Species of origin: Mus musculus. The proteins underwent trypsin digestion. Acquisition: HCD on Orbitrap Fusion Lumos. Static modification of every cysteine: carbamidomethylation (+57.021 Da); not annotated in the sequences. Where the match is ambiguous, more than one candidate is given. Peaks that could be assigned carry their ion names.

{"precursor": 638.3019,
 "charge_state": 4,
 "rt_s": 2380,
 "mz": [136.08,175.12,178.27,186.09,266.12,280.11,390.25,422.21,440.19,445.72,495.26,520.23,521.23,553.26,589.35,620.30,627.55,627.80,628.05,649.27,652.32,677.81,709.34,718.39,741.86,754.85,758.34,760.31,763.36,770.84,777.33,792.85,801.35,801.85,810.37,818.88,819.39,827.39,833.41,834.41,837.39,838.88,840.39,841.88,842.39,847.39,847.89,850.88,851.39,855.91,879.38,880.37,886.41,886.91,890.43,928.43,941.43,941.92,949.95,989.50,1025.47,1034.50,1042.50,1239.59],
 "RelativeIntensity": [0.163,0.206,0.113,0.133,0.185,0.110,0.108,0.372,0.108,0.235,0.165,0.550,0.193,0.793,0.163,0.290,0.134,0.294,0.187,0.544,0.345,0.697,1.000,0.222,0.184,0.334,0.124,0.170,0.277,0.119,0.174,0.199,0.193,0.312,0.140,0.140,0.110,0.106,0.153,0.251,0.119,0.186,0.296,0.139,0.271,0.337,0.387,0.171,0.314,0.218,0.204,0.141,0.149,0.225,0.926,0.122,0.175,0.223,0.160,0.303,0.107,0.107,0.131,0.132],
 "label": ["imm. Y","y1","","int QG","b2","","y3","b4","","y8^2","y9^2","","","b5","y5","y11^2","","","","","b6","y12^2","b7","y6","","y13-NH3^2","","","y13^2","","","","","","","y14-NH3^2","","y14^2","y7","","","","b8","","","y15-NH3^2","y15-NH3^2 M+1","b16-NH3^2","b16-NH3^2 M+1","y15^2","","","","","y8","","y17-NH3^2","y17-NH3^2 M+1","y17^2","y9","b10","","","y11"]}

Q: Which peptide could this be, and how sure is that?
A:
#1 HQGVMVGMGQK[+43.0058]DSYVGDEAQSKR (strong, 90%)

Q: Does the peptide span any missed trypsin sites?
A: Yes; the enzyme missed 1, after K22.

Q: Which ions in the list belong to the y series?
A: y1, y3, y5, y6, y7, y8, y9, y11, y12, y13, y14, y15 and y17.